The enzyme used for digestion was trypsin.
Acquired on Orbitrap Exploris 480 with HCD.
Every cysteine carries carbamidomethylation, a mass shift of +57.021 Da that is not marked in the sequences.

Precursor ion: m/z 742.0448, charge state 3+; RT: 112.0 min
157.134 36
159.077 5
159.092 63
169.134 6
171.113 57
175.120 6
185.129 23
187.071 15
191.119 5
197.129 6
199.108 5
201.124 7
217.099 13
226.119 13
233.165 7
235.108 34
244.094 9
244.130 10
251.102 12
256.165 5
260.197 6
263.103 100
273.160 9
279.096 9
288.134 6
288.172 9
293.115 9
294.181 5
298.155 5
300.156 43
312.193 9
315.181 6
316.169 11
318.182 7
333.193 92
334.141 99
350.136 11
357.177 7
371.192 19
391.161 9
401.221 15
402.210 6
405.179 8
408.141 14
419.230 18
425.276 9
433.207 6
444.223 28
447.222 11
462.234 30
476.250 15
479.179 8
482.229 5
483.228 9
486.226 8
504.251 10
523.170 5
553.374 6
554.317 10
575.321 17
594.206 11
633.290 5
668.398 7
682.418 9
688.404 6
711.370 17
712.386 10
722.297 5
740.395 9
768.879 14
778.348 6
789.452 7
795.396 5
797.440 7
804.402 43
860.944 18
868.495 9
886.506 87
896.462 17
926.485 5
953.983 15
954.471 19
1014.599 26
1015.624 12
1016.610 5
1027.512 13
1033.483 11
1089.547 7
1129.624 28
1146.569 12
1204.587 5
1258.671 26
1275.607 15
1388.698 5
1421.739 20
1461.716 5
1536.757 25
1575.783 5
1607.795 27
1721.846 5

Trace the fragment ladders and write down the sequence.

Precursor at m/z 742.0448 and 3+, hence neutral mass 2223.113 Da.

y-ion series, C-terminus onward, starting at 19.018 (water plus a proton):
y2 333.193: +314.175 = a mass that would fit K + W
y3 462.234: +129.041 = E
y4 575.321: +113.087 = L/I
y5 688.404: +113.083 = L/I
y6 789.452: +101.048 = T
y7 886.506: +97.054 = P
y8 1014.599: +128.093 = K
y9 1129.624: +115.025 = D
y10 1258.671: +129.047 = E
y11 1421.739: +163.068 = Y
y12 1536.757: +115.018 = D
y13 1607.795: +71.038 = A
Subtracting the last y ion from MH+: 616.32 = a stretch that the mass alone does not identify

b ladder, read from the N-terminal end, beginning with a proton (1.007):
b2 171.113: +170.106 = a mass that would fit A + V, or G + L/I
b3 318.182: +147.069 = F
b4 433.207: +115.025 = D
b5 504.251: +71.044 = A

b 504.251 plus y 1607.795 differs from the neutral mass plus two protons by 113.08 = L/I

Putting the steps together: [170.106 Da]FDALADYEDKPTLLE[314.175 Da]. This is not a full sequence. L is written for L/I.

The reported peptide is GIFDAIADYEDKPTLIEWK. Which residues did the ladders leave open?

The gap of 170.106 is GI, calculated 170.106.
The gap of 314.175 is WK, calculated 314.174.
The whole peptide comes to 2223.110 Da, against 2223.113 measured.

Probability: 99%
Fragment annotation: 157.134 internal AI-28 | 159.077 internal DA-28 | 159.092 imm W | 171.113 b2 | 185.129 internal AI | 187.071 internal DA | 199.108 internal PT | 235.108 internal FD-28 | 244.130 internal DK | 251.102 internal DY-28 | 256.165 internal AIA | 263.103 internal FD | 279.096 internal DY | 293.115 internal YE | 294.181 internal PTL-18 | 300.156 internal DAI | 312.193 internal PTL | 315.181 y2-18 | 316.169 y2-17 | 318.182 b3 | 333.193 y2 | 334.141 internal FDA | 350.136 internal ADY | 371.192 internal DAIA | 408.141 internal DYE | 425.276 internal PTLI | 433.207 b4 | 444.223 y3-18 | 447.222 internal IFDA | 462.234 y3 | 476.250 a5 | 479.179 internal ADYE | 504.251 b5 | 523.170 internal DYED | 554.317 internal PTLIE | 575.321 y4 | 688.404 y5 | 711.370 y11^2+ | 740.395 internal PTLIEW | 789.452 y6 | 795.396 y13-18^2+ | 804.402 y13^2+ | 860.944 y14^2+ | 868.495 y7-18 | 886.506 y7 | 896.462 y15^2+ | 953.983 y16^2+ | 1014.599 y8 | 1027.512 y17^2+ | 1129.624 y9 | 1258.671 y10 | 1421.739 y11 | 1536.757 y12 | 1607.795 y13